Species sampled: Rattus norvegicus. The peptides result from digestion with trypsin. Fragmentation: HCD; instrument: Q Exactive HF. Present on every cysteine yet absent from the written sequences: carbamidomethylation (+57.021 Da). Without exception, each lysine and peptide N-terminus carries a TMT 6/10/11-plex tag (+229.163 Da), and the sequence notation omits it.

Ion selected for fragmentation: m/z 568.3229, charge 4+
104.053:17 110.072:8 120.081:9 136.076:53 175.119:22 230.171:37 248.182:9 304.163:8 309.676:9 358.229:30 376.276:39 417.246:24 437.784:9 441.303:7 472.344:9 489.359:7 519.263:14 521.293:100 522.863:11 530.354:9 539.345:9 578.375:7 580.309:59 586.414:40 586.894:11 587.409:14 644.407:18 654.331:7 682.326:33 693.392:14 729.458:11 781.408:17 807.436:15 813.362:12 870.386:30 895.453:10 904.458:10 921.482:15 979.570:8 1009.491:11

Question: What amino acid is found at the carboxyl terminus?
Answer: K = lysine.

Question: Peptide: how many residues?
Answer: Number of residues: 14.

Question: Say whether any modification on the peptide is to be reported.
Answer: None.

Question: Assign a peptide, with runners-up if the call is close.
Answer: SDSYMGLDQTKPLK, confident, 99%

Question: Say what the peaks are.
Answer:
y1	376.276
y2	489.359
y3	586.414
y4²⁺	472.344
y5²⁺	522.863
y6²⁺	586.894
y7²⁺	644.407
y9²⁺	729.458
b3	519.263
b4	682.326
b5	813.362
b6	870.386
y6-NH3²⁺	578.375
a4	654.331
immonium M	104.053
immonium Y	136.076
cleaved tag	230.171

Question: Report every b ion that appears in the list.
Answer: b3, b4, b5 and b6.

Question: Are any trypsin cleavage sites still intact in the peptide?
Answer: No.

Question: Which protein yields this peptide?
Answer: SEC63 homolog, protein translocation regulator (Sec63, A0A8I5ZYJ9), residues 700 to 713.

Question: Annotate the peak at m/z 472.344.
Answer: That peak, m/z 472.344, is y4²⁺: the last 4 residues (KPLK), charge 2+.